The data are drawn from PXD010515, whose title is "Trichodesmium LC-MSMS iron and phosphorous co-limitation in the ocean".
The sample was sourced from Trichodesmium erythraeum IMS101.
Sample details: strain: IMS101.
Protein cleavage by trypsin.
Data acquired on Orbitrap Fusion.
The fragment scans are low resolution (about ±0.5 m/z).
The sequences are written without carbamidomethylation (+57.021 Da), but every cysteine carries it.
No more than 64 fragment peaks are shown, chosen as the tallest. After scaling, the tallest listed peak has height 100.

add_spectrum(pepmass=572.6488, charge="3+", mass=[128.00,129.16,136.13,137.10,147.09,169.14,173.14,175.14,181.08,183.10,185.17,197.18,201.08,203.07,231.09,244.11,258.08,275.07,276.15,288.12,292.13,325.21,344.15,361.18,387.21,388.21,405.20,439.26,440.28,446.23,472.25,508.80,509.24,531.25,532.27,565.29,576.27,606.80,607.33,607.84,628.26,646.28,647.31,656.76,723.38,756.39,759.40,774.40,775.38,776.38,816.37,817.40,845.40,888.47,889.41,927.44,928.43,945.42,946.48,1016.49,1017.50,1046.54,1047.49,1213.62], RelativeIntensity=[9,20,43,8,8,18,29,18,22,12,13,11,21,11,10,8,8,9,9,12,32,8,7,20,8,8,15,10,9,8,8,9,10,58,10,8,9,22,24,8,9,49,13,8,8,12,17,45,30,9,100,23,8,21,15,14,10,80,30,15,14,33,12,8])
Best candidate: YQLVPVKNPTATQEK
Match probability: 99%
Elemental formula: C77H126N20O24
Precursor error: -0.5 ppm
Matched intensity: 26%
Backbone bonds with an ion: 9 of 14
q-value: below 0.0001
Protein's organism: Trichodesmium erythraeum
Measured neutral mass: 1714.925 Da
Ion assignments:
136.13  immonium Y
147.09  y(1)
203.07  b(3)^2 or y(3)^2
275.07  b(2)-17
276.15  y(2)
292.13  b(2)
387.21  b(3)-18 or y(3)-17
405.20  b(3)
472.25  b(8)^2
509.24  y(9)^2
576.27  y(5)
607.33  y(11)^2
656.76  b(12)^2 or y(12)^2
756.39  y(7)-18
774.40  y(7)
888.47  y(8)
889.41  y(8) isotope
1016.49  y(9)